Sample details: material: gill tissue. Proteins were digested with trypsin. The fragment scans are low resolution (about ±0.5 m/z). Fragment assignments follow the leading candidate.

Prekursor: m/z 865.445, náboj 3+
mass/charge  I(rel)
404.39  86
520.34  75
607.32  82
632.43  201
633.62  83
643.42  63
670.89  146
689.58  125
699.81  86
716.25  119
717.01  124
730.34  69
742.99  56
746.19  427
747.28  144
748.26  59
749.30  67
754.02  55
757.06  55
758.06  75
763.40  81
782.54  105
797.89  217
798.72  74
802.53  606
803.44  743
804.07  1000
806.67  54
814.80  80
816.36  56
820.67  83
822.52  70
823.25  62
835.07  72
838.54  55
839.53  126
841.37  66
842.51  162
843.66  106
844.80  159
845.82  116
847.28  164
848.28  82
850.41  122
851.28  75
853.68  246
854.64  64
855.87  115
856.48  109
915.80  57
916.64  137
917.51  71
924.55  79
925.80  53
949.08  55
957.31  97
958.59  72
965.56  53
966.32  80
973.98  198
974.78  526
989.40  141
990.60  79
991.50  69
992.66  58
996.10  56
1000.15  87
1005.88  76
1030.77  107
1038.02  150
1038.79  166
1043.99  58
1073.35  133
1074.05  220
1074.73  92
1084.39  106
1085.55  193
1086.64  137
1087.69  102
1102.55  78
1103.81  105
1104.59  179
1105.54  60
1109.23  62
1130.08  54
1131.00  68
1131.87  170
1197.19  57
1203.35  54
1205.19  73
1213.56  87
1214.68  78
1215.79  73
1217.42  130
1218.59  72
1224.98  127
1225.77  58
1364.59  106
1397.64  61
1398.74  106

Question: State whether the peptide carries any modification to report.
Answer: None to report.

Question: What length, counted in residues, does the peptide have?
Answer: 22 amino acid residues.

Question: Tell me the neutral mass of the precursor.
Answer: It comes to 2593.313 Da, via (m/z − 1.00728) × 3.

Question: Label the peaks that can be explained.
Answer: 404.39 = y3 +KEK; 632.43 = y5 +LD; 1102.55 = y9; 689.58 = y11++ +FQ; 746.19 = y12++ +L; 803.44 = y13++ +D; 916.64 = y15++ +LI; 973.98 = y16++ +D; 1038.02 = y17++ +K; 1074.05 = y18++ +A; 716.25 = y18+++; 1131.00 = y19++ +D; 520.34 = b5; 763.40 = b7 +KD; 989.40 = b9 +LI; 1104.59 = b10 +D; 1217.42 = b11 +L; 1364.59 = b12 +F; 924.55 = b16++; 1224.98 = b21++; 730.34 = y6-NH3; 1085.55 = y9-NH3; 1213.56 = y10-NH3; 633.62 = y5 isotope; 990.60 = b9 isotope; 1086.64 = y9-NH3 isotope; 1105.54 = b10 isotope; 1214.68 = y10-NH3 isotope; 1218.59 = b11 isotope

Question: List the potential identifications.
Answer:
1. ADFDAKDLIDLFQQNLDLDKEK | probable, 90%

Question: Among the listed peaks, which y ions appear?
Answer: y3, y5, y9, y11, y12, y13, y15, y16, y17, y18 and y19.